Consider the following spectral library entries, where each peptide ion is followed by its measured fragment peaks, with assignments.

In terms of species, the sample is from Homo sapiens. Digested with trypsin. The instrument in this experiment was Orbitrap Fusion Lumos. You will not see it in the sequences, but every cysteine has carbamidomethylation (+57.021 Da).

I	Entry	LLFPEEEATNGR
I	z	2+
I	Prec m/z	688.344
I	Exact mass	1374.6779
1002.443|100% (y(9))
501.726|48% (y(9)++)
284.170|43%
542.270|41%
199.179|37% (a(2))
670.361|32%
227.174|31% (b(2))
120.080|29% (imm(F))
514.273|29%
776.351|21% (y(7))
1149.538|20%
266.160|19%
129.101|19%
905.389|19% (y(8))
575.261|17% (y(10)++)
431.236|16%
560.287|14%
240.133|13%
647.306|12% (y(6))
518.267|11% (y(5))
1150.509|11%
136.075|11%
147.112|9%
199.107|9% (int PE-CO)
175.118|8% (y(1))
918.424|8%
524.260|8%
227.101|8% (int PE)
843.452|7%
156.076|7%
824.463|7%
530.308|7%
939.487|7%
1052.575|6%
533.283|6%
183.149|6%
285.132|6%
758.354|6%
178.222|6%
159.090|5%
217.135|5%
817.902|5%
782.856|5%
428.146|5%
185.165|4%
606.838|4%
213.159|4%
247.203|4%
130.086|4%
178.230|3%
139.157|3%
120.072|3%
Confidence: confident

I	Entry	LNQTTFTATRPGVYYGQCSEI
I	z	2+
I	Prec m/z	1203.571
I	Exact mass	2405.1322
1134.591|100% (b(10))
763.409|99%
1600.732|54% (y(14))
1702.786|52% (y(15) M+1)
1272.557|49% (y(11))
1529.705|45% (y(13))
1849.872|41%
1950.913|40% (y(17) M+1)
1701.784|39% (y(15))
508.205|30% (y(4))
228.134|30% (b(2))
1848.843|28% (y(16))
532.251|26%
356.191|24% (b(3))
1388.734|24% (b(13) M+1)
1387.728|24% (b(13))
1428.647|23% (y(12))
1949.897|23% (y(17))
1713.865|22% (b(15))
1159.645|21%
1550.785|21% (b(14))
856.362|20% (y(7))
243.108|18% (int NQ)
1714.891|18%
1359.716|18%
1686.824|16%
1019.420|15% (y(8))
248.071|14% (int CS)
1900.003|14%
1117.552|14% (b(10)-NH3)
457.242|14% (b(4))
243.134|13% (y(2)-H2O)
377.113|13% (int CSE)
1522.820|13%
1583.706|13% (y(14)-NH3)
399.187|12%
283.792|12%
522.657|11%
330.169|11% (y(3)-H2O)
1107.599|11%
797.537|11%
326.146|11%
381.991|10%
311.234|10%
245.518|9%
252.646|9%
184.528|8%
173.155|7%
Confidence: confident